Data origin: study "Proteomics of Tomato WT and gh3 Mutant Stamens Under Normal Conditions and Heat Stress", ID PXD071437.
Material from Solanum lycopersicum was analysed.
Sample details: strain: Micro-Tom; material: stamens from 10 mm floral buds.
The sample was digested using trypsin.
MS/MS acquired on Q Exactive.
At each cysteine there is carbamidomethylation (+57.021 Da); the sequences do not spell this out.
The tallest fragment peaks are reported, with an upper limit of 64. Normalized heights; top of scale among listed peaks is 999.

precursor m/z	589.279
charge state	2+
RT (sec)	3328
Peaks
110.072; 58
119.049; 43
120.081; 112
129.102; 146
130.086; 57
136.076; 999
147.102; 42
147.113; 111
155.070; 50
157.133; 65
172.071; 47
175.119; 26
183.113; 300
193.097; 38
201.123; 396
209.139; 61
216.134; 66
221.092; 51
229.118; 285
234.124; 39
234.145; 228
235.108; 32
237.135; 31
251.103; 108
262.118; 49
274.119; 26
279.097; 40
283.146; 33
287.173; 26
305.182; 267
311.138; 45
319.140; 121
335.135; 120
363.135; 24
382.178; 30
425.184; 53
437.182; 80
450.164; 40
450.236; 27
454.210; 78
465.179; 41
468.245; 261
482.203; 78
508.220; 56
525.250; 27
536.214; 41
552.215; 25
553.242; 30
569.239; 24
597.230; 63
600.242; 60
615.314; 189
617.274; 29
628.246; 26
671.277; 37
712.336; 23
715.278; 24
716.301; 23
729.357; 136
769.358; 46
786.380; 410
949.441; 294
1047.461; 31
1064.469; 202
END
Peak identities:
147.113	y1
234.145	y2
305.182	y3
468.245	y4
615.314	y5
729.357	y6
786.380	y7
949.441	y8
1064.469	y9
229.118	b2
129.102	y1-H2O
130.086	y1-NH3
216.134	y2-H2O
287.173	y3-H2O
450.236	y4-H2O
712.336	y6-NH3
769.358	y7-NH3
201.123	a2
172.071	GN internal
193.097	YG-CO internal
221.092	YG internal
234.124	NF-CO internal
235.108	YA internal
251.103	DY-CO internal
262.118	NF internal
279.097	DY internal
283.146	FY-CO internal
311.138	FY internal
319.140	GNF internal
335.135	YGN internal
382.178	FYA internal
425.184	NFY internal
450.164	DYGN internal
482.203	YGNF internal
120.081	imm. F
136.076	imm. Y
Best match: LDYGNFYASK
Assignment confidence: 0.80
Also possible: IDYGNFYASK - 0.20